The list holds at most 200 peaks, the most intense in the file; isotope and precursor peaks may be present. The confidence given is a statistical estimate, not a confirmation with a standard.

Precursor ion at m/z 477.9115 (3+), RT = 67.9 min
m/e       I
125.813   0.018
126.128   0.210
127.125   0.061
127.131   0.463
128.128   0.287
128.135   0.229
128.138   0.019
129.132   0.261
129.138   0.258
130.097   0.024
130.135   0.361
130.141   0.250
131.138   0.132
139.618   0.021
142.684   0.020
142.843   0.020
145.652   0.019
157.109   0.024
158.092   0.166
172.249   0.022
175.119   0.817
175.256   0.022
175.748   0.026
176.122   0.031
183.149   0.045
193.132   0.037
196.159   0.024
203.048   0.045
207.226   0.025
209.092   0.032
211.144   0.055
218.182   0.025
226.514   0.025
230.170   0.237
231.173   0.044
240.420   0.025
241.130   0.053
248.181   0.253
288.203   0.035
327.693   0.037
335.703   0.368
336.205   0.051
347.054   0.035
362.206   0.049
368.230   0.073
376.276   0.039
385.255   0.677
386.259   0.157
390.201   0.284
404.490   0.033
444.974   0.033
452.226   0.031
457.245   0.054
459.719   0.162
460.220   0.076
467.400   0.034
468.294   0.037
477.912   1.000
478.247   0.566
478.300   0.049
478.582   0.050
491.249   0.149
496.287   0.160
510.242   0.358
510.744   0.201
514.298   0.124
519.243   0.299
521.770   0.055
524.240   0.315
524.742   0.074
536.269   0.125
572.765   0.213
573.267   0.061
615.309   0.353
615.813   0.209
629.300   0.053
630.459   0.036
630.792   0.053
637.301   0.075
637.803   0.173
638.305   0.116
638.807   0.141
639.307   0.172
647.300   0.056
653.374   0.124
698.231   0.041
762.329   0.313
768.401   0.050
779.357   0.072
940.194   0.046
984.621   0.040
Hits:
* [TMT6plex]-C[Carbamidomethyl]EQDREPLR - 99%
Molecular formula: C55[13C]4H99N18[15N]O20S
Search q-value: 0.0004
Protein: Pleckstrin homology domain-containing family A member 2 (PLEKHA2, Q9HB19)
Residues: 232-240
Precursor neutral mass: 1430.713 Da
Order taken from the database: none
Peak assignments:
ion	m/z
y1	175.119
y2	288.203
y3	385.255
y3++	193.132
y4	514.298
y5++	335.703
y7++	457.245
y8++	521.770
b1	390.201
b2	519.243
b3	647.300
b4	762.329
b5++	459.719
b6++	524.240
b7++	572.765
y1-H2O	157.109
y1-NH3	158.092
y3-NH3	368.230
y4-H2O	496.287
y5-NH3	653.374
y6-NH3	768.401
a1	362.206
a2	491.249
precursor+++	477.912
internal PL-CO	183.149
internal PL	211.144
cleaved tag	230.170
reporter	126.128
reporter	127.125
reporter	127.131
reporter	128.128
reporter	128.135
reporter	128.138
reporter	129.132
reporter	129.138
reporter	130.135
reporter	130.141
reporter	131.138
y1 M+1	176.122
cleaved tag M+1	231.173
y5++ M+1	336.205
y3 M+1	386.259
b5++ M+1	460.220
precursor+++ M+1	478.247
precursor+++ M+2	478.582
b6++ M+1	524.742
b7++ M+1	573.267

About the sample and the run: Organism of origin: Homo sapiens. Experimental condition: material: lung tissue; clinical group: never-smoker lung adenocarcinoma without EGFR or ALK alteration; extract: tryptic peptides, high-pH reversed-phase fraction, global proteome; fraction: 2. Cleavage enzyme: trypsin. Fragmentation by HCD; spectra measured on Q Exactive.